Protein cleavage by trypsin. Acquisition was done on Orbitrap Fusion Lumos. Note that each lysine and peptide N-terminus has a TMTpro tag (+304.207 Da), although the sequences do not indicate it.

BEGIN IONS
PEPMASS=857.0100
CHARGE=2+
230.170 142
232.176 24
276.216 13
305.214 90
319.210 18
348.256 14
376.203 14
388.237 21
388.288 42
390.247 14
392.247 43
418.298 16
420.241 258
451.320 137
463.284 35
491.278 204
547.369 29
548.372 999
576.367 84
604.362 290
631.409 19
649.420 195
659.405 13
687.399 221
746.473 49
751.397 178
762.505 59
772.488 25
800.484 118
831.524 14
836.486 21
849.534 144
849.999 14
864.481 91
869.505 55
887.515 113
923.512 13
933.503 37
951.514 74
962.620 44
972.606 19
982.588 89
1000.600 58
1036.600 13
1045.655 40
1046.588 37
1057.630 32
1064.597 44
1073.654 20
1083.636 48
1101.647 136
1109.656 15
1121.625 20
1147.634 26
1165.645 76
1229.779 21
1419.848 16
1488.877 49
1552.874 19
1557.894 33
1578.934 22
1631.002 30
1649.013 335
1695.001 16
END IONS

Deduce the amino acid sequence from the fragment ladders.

The precursor, m/z 857.0100 with charge state 2+, has neutral mass 1712.005 Da.

Series: y; read from: C-terminus; start: water plus a proton (19.018):
y1 451.320: +432.302 = K(+304.21)
y2 548.372: +97.052 = P
y3 649.420: +101.048 = T
y4 762.505: +113.085 = L/I
y5 849.534: +87.029 = S
y6 962.620: +113.086 = L/I
y7 1109.656: +147.036 = M(+15.99)
From the final y ion to the whole peptide (MH+): 603.36 = possibly L/I + W, after taking off the terminal +304.21

Take a proton (1.007) as the start and read the b series from the N-terminus:
b1 420.241: +419.234 = D with the terminal +304.21
b2 491.278: +71.037 = A
b3 604.362: +113.084 = L/I
b4 751.397: +147.035 = M(+15.99)
b5 864.481: +113.084 = L/I
b6 951.514: +87.033 = S
b7 1064.597: +113.083 = L/I
b8 1165.645: +101.048 = T
How far from the last b ion to MH+ minus water? 529.36 = possibly K(+304.21) + P

Matched to DALM[+15.9949]ISLTPK, 1712.004 Da calc. Caveat: nothing in these steps tells L from I.

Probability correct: 99%
Matched peaks:
mz,ion
305.214,cleaved tag
392.247,a_1
420.241,b_1
451.320,y_1
463.284,a_2
491.278,b_2
548.372,y_2
576.367,a_3
604.362,b_3
631.409,y_3-H2O
649.420,y_3
687.399,b_4-CH4SO
751.397,b_4
762.505,y_4
800.484,b_5-CH4SO
831.524,y_5-H2O
836.486,a_5
849.534,y_5
864.481,b_5
887.515,b_6-CH4SO
923.512,a_6
933.503,b_6-H2O
951.514,b_6
962.620,y_6
1000.600,b_7-CH4SO
1036.600,a_7
1045.655,y_7-CH4SO
1046.588,b_7-H2O
1064.597,b_7
1101.647,b_8-CH4SO
1109.656,y_7
1147.634,b_8-H2O
1165.645,b_8
1229.779,y_9-CH4SO